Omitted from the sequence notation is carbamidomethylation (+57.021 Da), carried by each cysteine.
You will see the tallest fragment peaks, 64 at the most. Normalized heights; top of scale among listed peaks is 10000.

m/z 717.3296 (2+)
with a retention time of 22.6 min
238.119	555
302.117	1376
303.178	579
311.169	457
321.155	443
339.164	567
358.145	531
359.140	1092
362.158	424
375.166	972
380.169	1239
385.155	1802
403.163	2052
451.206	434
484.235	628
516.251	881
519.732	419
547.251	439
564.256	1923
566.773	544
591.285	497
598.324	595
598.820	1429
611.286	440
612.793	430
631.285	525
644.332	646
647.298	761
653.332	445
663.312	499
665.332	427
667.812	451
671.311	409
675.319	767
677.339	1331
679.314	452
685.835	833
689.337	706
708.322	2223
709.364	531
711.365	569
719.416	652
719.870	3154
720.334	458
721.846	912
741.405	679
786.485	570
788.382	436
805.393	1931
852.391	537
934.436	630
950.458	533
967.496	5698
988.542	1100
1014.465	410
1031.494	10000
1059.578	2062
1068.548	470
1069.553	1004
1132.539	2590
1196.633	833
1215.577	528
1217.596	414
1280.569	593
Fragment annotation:
* 303.178 = y2 +QR
* 564.256 = y4 +NM[Oxidation]
* 677.339 = y5 +L
* 805.393 = y6 +Q
* 934.436 = y7 +E
* 1031.494 = y8 +P
* 516.251 = y8++
* 1132.539 = y9 +T
* 566.773 = y9++
* 302.117 = b3 +GPM[Oxidation]
* 403.163 = b4 +T
* 741.405 = y6-CH4SO
* 967.496 = y8-CH4SO
* 1014.465 = y8-NH3
* 1068.548 = y9-CH4SO
* 1215.577 = y10-CH4SO
* 631.285 = y10-H2O++
* 238.119 = b3-CH4SO
* 339.164 = b4-CH4SO
* 385.155 = b4-H2O
* 852.391 = b8-H2O
* 375.166 = a4
* 708.322 = precursor-H2O++
First choice: GPM[Oxidation]TPEQLNM[Oxidation]QR 0.99
Modifications: oxidation on M3 and oxidation on M10; Elemental formula: C57H96N18O21S2; Theoretical neutral mass: 1432.6439 Da; Explained intensity: 57%; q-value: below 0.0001

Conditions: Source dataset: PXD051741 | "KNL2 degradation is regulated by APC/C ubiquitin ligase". Material from Arabidopsis thaliana was analysed. Sample details: extract: IgG bead affinity purification, in-gel tryptic digest. The peptides result from digestion with trypsin. Run on maXis.